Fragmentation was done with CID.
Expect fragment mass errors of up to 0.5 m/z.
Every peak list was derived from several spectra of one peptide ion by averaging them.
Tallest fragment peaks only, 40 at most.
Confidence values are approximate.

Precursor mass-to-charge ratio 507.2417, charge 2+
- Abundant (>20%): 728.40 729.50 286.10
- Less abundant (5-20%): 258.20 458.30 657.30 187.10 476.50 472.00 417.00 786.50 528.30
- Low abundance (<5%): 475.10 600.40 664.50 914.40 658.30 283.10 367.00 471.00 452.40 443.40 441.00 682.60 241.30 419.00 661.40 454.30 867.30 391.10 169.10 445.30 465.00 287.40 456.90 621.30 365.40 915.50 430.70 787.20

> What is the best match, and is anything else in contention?
VWAEYAM(+15.99)K 99%

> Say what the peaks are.
258.20: a2, 286.10: b2, 528.30: y4, 657.30: y5, 658.30: y5 iso1, 728.40: y6, 729.50: y6 iso1, 867.30: b7, 914.40: y7, 915.50: y7 iso1

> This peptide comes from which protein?
Pre-mRNA-splicing factor spp42 (spp42, O14187), residues 1409 to 1416.

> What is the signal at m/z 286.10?
The peak at m/z 286.10 belongs to b2, i.e. the first 2 residues (VW), charge 1+.

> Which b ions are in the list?
b2 and b7.